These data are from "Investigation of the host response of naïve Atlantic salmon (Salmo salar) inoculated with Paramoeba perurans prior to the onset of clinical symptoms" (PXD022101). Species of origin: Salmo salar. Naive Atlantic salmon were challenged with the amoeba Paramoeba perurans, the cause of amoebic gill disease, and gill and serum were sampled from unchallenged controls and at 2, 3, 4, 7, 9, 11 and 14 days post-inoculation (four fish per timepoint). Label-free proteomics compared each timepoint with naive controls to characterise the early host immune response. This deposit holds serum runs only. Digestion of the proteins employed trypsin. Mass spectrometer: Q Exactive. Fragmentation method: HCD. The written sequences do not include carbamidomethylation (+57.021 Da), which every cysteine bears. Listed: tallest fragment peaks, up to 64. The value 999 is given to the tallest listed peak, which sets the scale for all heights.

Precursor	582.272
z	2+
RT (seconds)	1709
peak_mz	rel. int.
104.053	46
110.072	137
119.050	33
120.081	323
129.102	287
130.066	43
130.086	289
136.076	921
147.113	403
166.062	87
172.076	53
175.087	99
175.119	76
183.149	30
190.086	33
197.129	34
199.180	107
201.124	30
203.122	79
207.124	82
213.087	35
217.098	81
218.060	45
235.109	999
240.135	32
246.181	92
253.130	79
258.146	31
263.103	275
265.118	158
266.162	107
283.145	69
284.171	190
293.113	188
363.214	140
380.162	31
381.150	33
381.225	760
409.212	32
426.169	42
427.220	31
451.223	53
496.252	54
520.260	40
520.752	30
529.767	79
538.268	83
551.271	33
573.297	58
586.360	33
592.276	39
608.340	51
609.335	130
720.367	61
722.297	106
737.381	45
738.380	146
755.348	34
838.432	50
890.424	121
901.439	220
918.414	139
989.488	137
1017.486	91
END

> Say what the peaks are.
147.113 is y(1), 284.171 is y(2), 381.225 is y(3), 496.252 is y(4), 609.335 is y(5), 738.380 is y(6), 901.439 is y(7), 451.223 is y(7)++, 263.103 is b(2), 426.169 is b(3), 129.102 is y(1)-H2O, 130.086 is y(1)-NH3, 266.162 is y(2)-H2O, 363.214 is y(3)-H2O, 720.367 is y(6)-H2O, 235.109 is a(2), 213.087 is int(DP), 265.118 is int(YE-CO), 293.113 is int(YE), 110.072 is immonium H, 120.081 is immonium F, 136.076 is immonium Y

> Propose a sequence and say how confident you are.
- DFYELDPHK, probability 99%